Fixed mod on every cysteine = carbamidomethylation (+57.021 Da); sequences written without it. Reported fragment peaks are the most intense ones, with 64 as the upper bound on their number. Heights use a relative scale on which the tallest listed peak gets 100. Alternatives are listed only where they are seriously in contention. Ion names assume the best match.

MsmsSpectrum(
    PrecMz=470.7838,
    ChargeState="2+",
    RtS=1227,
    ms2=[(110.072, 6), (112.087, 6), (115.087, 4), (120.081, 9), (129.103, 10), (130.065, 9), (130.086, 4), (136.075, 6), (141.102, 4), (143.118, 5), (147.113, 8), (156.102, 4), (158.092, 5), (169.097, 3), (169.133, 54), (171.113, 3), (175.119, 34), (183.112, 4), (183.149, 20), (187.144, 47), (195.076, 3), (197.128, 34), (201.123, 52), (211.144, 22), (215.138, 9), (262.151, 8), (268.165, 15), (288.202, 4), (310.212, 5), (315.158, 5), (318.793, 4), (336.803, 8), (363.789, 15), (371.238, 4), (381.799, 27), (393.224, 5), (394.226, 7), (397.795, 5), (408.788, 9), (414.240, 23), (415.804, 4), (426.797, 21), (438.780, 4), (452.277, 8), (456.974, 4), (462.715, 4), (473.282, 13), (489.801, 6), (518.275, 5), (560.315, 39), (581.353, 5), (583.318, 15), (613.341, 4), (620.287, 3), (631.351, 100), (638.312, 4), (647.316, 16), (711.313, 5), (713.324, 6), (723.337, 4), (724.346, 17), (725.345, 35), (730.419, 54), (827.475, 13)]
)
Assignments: 112.087 -> imm(R-NH3); 158.092 -> y1-NH3+; 175.119 -> y1+; 183.149 -> a2+; 211.144 -> b2+; 268.165 -> internal PVA; 310.212 -> b3+; 414.240 -> y9++; 473.282 -> y5+; 560.315 -> y6+; 613.341 -> y7-H2O+; 631.351 -> y7+; 730.419 -> y8+; 827.475 -> y9+
Proposed peptide: LPVASGAAVR
Confidence in the match: 99%
Mods: none
Formula: C41H73N13O12
Calculated monoisotopic mass: 939.5502 Da
Precursor mass error: +3.1 ppm
Matched intensity: 39%
Bond coverage: 6 of 9
Measured neutral mass: 939.553 Da
Order taken from the database: G6-V9

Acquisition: Proteins were proteolysed with trypsin. For these measurements the instrument was Q Exactive and fragmentation was done by HCD.